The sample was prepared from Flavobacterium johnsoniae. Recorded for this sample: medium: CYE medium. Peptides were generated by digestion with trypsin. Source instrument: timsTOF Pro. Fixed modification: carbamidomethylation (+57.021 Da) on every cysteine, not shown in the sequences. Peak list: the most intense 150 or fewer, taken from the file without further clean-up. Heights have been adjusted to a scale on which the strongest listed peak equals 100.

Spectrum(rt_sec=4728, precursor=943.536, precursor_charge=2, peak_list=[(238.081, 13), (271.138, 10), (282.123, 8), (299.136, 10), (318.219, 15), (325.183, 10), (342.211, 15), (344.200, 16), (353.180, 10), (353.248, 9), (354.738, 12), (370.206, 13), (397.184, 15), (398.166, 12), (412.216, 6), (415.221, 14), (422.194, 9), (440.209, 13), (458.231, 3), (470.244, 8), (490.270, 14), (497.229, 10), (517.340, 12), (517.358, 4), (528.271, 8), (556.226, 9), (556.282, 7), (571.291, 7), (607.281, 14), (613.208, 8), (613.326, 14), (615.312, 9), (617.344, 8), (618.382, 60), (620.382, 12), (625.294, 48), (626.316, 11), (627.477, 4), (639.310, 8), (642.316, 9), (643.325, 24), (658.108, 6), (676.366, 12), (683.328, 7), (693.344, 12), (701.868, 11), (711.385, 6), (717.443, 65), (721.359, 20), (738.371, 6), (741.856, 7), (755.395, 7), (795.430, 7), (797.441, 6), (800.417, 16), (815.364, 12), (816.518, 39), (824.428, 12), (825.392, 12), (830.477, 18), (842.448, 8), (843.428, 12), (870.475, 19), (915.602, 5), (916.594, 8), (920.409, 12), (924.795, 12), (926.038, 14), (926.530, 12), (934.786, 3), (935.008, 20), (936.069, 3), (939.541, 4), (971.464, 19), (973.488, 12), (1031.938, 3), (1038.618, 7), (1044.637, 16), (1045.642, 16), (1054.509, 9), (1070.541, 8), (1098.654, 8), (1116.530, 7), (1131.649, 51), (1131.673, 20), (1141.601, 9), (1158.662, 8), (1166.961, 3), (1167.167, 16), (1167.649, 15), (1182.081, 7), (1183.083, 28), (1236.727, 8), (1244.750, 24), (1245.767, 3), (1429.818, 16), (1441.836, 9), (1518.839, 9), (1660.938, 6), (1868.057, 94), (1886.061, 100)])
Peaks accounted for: a4 at 342.211; b4-NH3 at 353.180; b4 at 370.206; int. SEVV at 415.221; b5-NH3 at 440.209; y5 at 517.340; b6 at 571.291; y6 at 618.382; b7-NH3 at 625.294; b7 at 642.316; y7 at 717.443; b8-NH3 at 738.371; b8 at 755.395; y8 at 816.518; b9-H2O at 824.428; b9 at 842.448; y9 at 915.602; precursor-NH3++ at 935.008; b10 at 971.464; y10 at 1044.637; y10 isotope at 1045.642; b11 at 1070.541; y11 at 1131.673; y12 at 1244.750; y14 at 1429.818; precursor at 1886.061
Candidate: QVAASNALSEVVVTSLGIK
Probability: 99%
Other possibilities: nothing close
PTMs: none
Molecular formula: C82H144N22O28
Intensity explained: 40%
Cleavages seen: 11 of 18
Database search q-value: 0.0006
Measured neutral mass: 1885.057 Da
Order not shown by the fragments: Q1-A4, S15-K19